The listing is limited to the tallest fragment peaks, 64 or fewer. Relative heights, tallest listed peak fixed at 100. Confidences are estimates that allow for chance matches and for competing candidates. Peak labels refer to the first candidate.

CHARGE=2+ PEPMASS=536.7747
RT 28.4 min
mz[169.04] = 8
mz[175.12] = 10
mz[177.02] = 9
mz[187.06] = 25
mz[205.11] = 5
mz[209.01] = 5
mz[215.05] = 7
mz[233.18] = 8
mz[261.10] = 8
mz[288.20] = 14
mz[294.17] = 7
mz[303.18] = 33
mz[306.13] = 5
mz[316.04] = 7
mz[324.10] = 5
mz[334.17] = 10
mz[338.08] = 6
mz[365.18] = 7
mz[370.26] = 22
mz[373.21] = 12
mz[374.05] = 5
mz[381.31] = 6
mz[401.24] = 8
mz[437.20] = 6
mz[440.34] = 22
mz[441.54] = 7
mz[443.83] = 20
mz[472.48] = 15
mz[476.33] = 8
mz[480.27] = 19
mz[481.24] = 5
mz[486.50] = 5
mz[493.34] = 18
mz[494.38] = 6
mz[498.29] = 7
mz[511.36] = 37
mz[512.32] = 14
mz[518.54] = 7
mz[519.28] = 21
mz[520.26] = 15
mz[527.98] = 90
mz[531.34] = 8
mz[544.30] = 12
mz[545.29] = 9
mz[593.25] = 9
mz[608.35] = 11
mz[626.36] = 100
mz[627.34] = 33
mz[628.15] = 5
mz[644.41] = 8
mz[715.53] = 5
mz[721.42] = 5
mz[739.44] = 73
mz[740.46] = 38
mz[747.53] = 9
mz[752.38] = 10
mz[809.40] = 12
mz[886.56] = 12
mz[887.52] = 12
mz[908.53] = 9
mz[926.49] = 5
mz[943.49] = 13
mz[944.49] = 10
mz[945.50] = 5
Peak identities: 303.18 = y3; 440.34 = y4; 511.36 = y5; 626.36 = y6; 739.44 = y7; 370.26 = y7++; 886.56 = y8; 443.83 = y8++; 943.49 = y9; 472.48 = y9++; 187.06 = b2; 334.17 = b3; 493.34 = y5-H2O; 608.35 = y6-H2O; 721.42 = y7-H2O; 169.04 = b2-H2O; 544.30 = b5-H2O; 752.38 = b7-H2O; 809.40 = b8-H2O; 908.53 = b9-H2O; 306.13 = a3; 527.98 = parent-H2O++; 441.54 = y4 iso1; 512.32 = y5 iso1; 627.34 = y6 iso1; 740.46 = y7 iso1
Peptide candidates:
1. EGFLDAHGVK - 99%
Modifications: none
Formula: C48H73N13O15
Theoretical neutral mass: 1071.5349 Da
Mass error: -0.1 ppm
Intensity explained: 68%
Bonds covered: 7 of 9
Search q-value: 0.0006
Precursor neutral mass: 1071.535 Da

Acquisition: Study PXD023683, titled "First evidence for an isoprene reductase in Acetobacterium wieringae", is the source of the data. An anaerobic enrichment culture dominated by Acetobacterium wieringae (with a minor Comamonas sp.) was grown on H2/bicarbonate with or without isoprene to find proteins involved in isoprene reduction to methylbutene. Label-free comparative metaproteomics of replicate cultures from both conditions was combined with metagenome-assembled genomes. Sample details: organism: enrichment culture (Acetobacterium wieringae and Comamonas sp.); material: cells; medium: H2/bicarbonate minimal medium; treatment: no isoprene; time: 10 days. The sample was digested using trypsin. The instrument was Orbitrap Fusion Lumos, and the fragmentation method was HCD. Low-resolution MS/MS; allow 0.5 m/z on fragment masses.